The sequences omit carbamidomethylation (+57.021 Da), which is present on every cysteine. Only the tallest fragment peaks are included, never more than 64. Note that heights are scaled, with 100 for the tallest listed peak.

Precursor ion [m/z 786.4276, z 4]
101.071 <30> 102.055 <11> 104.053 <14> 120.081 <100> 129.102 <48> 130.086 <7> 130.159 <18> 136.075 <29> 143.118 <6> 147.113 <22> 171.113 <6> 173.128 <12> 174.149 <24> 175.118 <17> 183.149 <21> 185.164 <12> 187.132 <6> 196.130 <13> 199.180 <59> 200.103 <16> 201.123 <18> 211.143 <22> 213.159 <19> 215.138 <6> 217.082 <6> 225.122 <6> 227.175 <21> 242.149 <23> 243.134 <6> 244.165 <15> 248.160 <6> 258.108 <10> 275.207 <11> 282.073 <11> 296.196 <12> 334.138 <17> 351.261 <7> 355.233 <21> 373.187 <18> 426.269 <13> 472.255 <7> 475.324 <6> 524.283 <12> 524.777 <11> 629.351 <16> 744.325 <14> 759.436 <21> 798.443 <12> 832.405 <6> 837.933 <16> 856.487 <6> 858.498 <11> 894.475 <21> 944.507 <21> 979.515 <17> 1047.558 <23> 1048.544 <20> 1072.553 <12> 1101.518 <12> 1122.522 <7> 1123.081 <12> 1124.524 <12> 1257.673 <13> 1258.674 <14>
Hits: {"LIQAPFQVTDAAVLNNVAHTFGLMDTVKK as its M+1 isotope": "fairly confident"}
Chemical formula: C142H229N37O41S; Theoretical neutral mass: 3140.6692 Da; Matched intensity: 46%; Source protein: Glucocorticoid modulatory element-binding protein 1 (GMEB1, Q9Y692); Location: 291-319; Taxon: Homo sapiens
What each peak is:
101.071 <30> [immonium Q] 102.055 <11> [unassigned] 104.053 <14> [immonium M] 120.081 <100> [immonium F] 129.102 <48> [y1-H2O] 130.086 <7> [y1-NH3] 130.159 <18> [unassigned] 136.075 <29> [unassigned] 143.118 <6> [unassigned] 147.113 <22> [y1] 171.113 <6> [unassigned] 173.128 <12> [unassigned] 174.149 <24> [unassigned] 175.118 <17> [unassigned] 183.149 <21> [unassigned] 185.164 <12> [unassigned] 187.132 <6> [unassigned] 196.130 <13> [unassigned] 199.180 <59> [a2] 200.103 <16> [unassigned] 201.123 <18> [unassigned] 211.143 <22> [unassigned] 213.159 <19> [unassigned] 215.138 <6> [unassigned] 217.082 <6> [unassigned] 225.122 <6> [unassigned] 227.175 <21> [b2] 242.149 <23> [internal AAV] 243.134 <6> [unassigned] 244.165 <15> [unassigned] 248.160 <6> [unassigned] 258.108 <10> [internal DAA] 275.207 <11> [y2] 282.073 <11> [unassigned] 296.196 <12> [unassigned] 334.138 <17> [unassigned] 351.261 <7> [unassigned] 355.233 <21> [b3] 373.187 <18> [internal PFQ] 426.269 <13> [b4] 472.255 <7> [internal PFQV] 475.324 <6> [y4] 524.283 <12> [unassigned] 524.777 <11> [unassigned] 629.351 <16> [unassigned] 744.325 <14> [unassigned] 759.436 <21> [unassigned] 798.443 <12> [b7] 832.405 <6> [unassigned] 837.933 <16> [y15(2+)] 856.487 <6> [unassigned] 858.498 <11> [unassigned] 894.475 <21> [y16(2+)] 944.507 <21> [unassigned] 979.515 <17> [unassigned] 1047.558 <23> [unassigned] 1048.544 <20> [unassigned] 1072.553 <12> [y20(2+)] 1101.518 <12> [unassigned] 1122.522 <7> [unassigned] 1123.081 <12> [y21(2+)] 1124.524 <12> [unassigned] 1257.673 <13> [unassigned] 1258.674 <14> [unassigned]

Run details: Sample: Homo sapiens. Conditions of this sample: method: strong cation exchange fractionation; extract: strong cation exchange peptide fraction; fraction: SCX fraction X. Protein cleavage by trypsin. Peptide fragmentation: HCD.